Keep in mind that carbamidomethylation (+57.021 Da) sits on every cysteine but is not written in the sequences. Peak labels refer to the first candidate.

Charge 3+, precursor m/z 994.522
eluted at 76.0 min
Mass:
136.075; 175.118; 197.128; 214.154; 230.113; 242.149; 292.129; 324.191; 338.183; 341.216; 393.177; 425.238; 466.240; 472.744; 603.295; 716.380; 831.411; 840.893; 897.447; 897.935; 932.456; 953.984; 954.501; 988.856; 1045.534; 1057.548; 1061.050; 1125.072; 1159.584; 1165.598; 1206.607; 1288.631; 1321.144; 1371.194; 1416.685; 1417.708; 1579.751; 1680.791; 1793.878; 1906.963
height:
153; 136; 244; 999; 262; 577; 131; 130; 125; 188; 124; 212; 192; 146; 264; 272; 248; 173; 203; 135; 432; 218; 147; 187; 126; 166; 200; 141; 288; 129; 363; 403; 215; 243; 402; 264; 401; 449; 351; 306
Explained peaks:
175.118  y1
338.183  y2
466.240  y3
603.295  y4
716.380  y5
831.411  y6
932.456  y7
1045.534  y8
1159.584  y9
1288.631  y10
1416.685  y11
1579.751  y12
1680.791  y13
840.893  y13(2+)
1793.878  y14
897.447  y14(2+)
1906.963  y15
953.984  y15(2+)
1061.050  y17(2+)
1125.072  y18(2+)
1206.607  y19(2+)
1321.144  y21(2+)
242.149  b2
341.216  b3
324.191  b3-NH3
425.238  b4-NH3
1057.548  b9-H2O
214.154  a2
988.856  p-NH3(3+)
230.113  int(TQ)
292.129  int(QY)
393.177  int(TQY)
136.075  Imm-Y
Best candidate: QIVTQYQTIILTYQENLTDLHQYR
How sure: fairly high
Calculated monoisotopic mass: 2980.5294 Da
From protein: Inositol polyphosphate-4-phosphatase type I A (INPP4A, Q96PE3)
Species: Homo sapiens
Measured neutral mass: 2980.544 Da

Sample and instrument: The sample derives from Homo sapiens. Digestion protease: trypsin. Peptide fragmentation: HCD.